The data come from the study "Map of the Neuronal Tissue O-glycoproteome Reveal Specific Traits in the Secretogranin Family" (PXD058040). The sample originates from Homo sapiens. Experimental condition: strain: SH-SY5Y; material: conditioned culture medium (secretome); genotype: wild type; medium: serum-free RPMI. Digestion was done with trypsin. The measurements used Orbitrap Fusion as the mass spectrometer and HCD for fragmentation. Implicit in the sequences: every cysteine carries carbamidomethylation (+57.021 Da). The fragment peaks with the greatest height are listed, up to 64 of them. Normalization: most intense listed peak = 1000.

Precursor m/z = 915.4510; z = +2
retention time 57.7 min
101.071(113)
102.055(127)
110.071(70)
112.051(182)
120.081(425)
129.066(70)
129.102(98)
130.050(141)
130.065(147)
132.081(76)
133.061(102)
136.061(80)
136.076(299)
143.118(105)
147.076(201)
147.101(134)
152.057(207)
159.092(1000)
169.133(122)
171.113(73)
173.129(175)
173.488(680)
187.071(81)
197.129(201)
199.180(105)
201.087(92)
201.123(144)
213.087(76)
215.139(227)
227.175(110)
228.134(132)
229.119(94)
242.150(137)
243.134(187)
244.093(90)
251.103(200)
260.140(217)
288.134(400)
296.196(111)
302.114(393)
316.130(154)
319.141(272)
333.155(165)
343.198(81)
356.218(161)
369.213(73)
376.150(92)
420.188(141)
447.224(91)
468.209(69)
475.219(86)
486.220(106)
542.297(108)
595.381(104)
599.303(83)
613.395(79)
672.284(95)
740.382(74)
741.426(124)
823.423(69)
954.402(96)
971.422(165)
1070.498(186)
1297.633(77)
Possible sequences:
- GLAEDIENEVVQITWN [secure]
PTMs: none
Monoisotopic mass: 1828.8843 Da
Precursor error: +1.7 ppm
Cleavages seen: 10 of 15
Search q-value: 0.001
Protein match: 116 kDa U5 small nuclear ribonucleoprotein component (EFTUD2, Q15029)
Species: Homo sapiens
Marked peaks: immonium Q 101.071; immonium E 102.055; y1+ 133.061; a2+ 143.118; immonium W 159.092; b2+ 171.113; b3+ 242.150; y2-NH3+ 302.114; y2+ 319.141; QIT internal 343.198; y3+ 420.188; b5-H2O+ 468.209; b5+ 486.220; b6+ 599.303; b9-NH3+ 954.402; b9+ 971.422; b10+ 1070.498; b12+ 1297.633